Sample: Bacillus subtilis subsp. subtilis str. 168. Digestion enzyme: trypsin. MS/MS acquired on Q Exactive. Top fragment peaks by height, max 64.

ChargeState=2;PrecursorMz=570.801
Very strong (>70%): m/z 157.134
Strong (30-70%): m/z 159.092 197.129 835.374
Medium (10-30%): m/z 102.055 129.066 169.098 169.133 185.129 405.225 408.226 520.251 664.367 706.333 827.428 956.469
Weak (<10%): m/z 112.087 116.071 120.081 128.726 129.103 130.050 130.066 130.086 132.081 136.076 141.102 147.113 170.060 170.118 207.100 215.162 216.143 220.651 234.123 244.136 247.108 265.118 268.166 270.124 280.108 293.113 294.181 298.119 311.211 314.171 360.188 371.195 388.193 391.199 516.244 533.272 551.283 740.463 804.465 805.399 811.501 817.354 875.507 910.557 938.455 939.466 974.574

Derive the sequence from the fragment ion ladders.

A neutral mass of 1139.587 Da follows from the precursor at m/z 570.801 with charge 2+.

For the y series, read from the C-terminus and start from water plus a proton (19.018):
y1 147.113: +128.095 = K
y2 294.181: +147.068 = F
y3 408.226: +114.045 = N
y4 551.283: +143.057 = E(+14.02)
y5 664.367: +113.084 = L/I
y6 827.428: +163.061 = Y
y7 956.469: +129.041 = E
MH+ minus the last y ion: 184.13 = a gap that could be A + L/I

With a proton (1.007) as the starting point, the b ladder from the N-terminus reads:
b2 185.129: +184.122 = a gap that could be A + L/I
b3 314.171: +129.042 = E

Result: [184.122]EYLE(me)NFK, incomplete where a mass is shown. Each L may be isoleucine.

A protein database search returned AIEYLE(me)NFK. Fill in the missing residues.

184.122: AI, 184.121 by calculation
The whole peptide comes to 1139.586 Da, against 1139.587 measured.

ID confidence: 90%
Explained peaks: imm(E) at 102.06; imm(F) at 120.08; y1-H2O at 129.10; y1-NH3 at 130.09; imm(Y) at 136.08; y1 at 147.11; a2 at 157.13; b2 at 185.13; y2 at 294.18; b3 at 314.17; internal-LE(me)N at 371.20; y3-NH3 at 391.20; y3 at 408.23; y4-H2O at 533.27; y4 at 551.28; y5 at 664.37; y6 at 827.43; y7-H2O at 938.46; y7 at 956.47